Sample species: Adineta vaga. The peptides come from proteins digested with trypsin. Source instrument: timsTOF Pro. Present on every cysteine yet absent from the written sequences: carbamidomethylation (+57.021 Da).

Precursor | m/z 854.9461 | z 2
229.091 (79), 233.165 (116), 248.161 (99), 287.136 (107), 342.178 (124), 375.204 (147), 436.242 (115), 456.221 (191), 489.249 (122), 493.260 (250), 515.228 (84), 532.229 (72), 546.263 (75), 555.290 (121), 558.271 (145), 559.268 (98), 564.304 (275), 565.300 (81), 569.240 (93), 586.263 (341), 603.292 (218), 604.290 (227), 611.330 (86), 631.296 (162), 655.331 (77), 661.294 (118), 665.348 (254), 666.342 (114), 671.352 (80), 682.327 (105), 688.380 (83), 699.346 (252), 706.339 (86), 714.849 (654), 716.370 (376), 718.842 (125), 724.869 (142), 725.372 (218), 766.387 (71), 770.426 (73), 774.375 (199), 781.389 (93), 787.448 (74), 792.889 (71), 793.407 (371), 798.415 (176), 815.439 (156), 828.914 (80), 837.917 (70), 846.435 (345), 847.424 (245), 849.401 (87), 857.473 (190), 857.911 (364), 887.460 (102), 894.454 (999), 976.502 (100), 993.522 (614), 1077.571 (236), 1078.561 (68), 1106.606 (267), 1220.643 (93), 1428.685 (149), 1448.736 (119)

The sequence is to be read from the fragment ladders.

The precursor, m/z 854.9461 with charge state 2+, has neutral mass 1707.878 Da.

y series, C-terminal residue first, counted from water plus a proton (19.018):
y2 248.161: +229.143 = a mass that would fit K + T
y4 436.242: +188.081 = a mass that would fit G + M, or S + T
y5 493.260: +57.018 = G
y6 564.304: +71.044 = A
y7 665.348: +101.044 = T
y8 793.407: +128.059 = Q
y9 894.454: +101.047 = T
y10 993.522: +99.068 = V
y11 1106.606: +113.084 = L/I
y12 1220.643: +114.037 = N
y14 1448.736: +228.093 = a mass that would fit D + L/I, or E + V, or M + P, or N + N
How far from the last y ion to MH+? 260.15 = a mass that would fit F + L/I

With a proton (1.007) as the starting point, the b ladder from the N-terminus reads:
b ion 375.204: +374.197 = a stretch that the mass alone does not identify
b ion 489.249: +114.045 = N
b ion 603.292: +114.043 = N
b ion 716.370: +113.078 = L/I
b ion 815.439: +99.069 = V

Given the precursor mass, the b ion at 375.204 and the y ion at 1448.736 break bonds that are 114.05 apart: N

Reading, N- to C-terminus: <260.15>NNNLVTQTAG<188.081><229.143> (unresolved stretches are given as masses). Any L could be I.

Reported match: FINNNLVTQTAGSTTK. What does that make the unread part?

FI accounts for the 260.15 gap (calc. 260.152).
ST accounts for the 188.081 gap (calc. 188.080).
TK accounts for the 229.143 gap (calc. 229.143).
Its calculated mass is 1707.879 Da, and the precursor gives 1707.878.

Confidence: 0.99
Annotated peaks: y2 +TK (248.161), y4 +ST (436.242), y5 +G (493.260), y6 +A (564.304), y7 +T (665.348), y8 +Q (793.407), y9 +T (894.454), y10 +V (993.522), y11 +L (1106.606), y12 +N (1220.643), y14 +NN (1448.736), y14²⁺ (724.869), b3 +FIN (375.204), b4 +N (489.249), b5 +N (603.292), b6 +L (716.370), b7 +V (815.439), y10-NH3 (976.502), b5-NH3 (586.263), b6-NH3 (699.346), b7-NH3 (798.415), a2 (233.165), a6 (688.380), a7 (787.448), precursor-NH3²⁺ (846.435), internal INN (342.178), internal INNN (456.221), y14²⁺ isotope (725.372)